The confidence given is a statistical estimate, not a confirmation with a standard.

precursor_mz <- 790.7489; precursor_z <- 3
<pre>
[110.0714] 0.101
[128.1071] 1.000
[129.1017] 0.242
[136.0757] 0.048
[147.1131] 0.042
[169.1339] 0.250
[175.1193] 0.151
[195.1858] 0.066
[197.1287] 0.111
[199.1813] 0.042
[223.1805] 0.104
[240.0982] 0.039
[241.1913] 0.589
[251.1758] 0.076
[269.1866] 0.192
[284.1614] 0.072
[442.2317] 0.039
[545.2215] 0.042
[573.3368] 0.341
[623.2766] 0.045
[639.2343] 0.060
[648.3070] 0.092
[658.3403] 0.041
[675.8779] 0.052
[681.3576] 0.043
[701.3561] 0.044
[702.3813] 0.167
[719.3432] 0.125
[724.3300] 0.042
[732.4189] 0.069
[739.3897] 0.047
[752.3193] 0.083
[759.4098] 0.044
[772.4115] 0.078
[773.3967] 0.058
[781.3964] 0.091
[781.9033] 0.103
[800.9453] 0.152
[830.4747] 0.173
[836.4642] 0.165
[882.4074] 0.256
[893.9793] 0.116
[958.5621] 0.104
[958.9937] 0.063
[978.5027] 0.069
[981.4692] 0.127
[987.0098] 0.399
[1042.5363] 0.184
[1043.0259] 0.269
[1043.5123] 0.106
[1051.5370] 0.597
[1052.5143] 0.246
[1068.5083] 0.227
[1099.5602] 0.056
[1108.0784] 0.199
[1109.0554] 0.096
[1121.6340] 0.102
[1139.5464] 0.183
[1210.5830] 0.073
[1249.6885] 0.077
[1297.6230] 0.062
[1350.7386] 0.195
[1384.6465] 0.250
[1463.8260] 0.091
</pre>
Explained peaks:
128.1071  a1
1051.5370  y18(2+)
241.1913  a2
987.0098  y17(2+)
573.3368  y5
1043.0259  y18-17(2+)
169.1339  PV-28 internal
1108.0784  y19(2+)
1350.7386  y11
269.1866  b2
1042.5363  y18-18(2+)
830.4747  y7
702.3813  y6
836.4642  y14(2+)
800.9453  y13(2+)
175.1193  y1
893.9793  y15(2+)
197.1287  PV internal
958.5621  y8
1121.6340  y9
110.0714  H immonium
1463.8260  y12
1249.6885  y10
251.1758  b2-18
978.5027  y17-17(2+)
732.4189  y12(2+)
1099.5602  y19-17(2+)
675.8779  y11(2+)
136.0757  Y immonium
701.3561  y18(3+)
658.3403  y17(3+)
Candidate: (+42.01)-LLEGEDAHLTQYKKEPVTTR
Est. probability: 75%
Other contenders: none close
Precursor neutral mass: 2369.225 Da

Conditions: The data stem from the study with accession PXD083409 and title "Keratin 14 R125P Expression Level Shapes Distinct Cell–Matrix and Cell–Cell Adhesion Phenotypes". Source species: Homo sapiens. Protease used: trypsin. These spectra were measured on Q Exactive HF.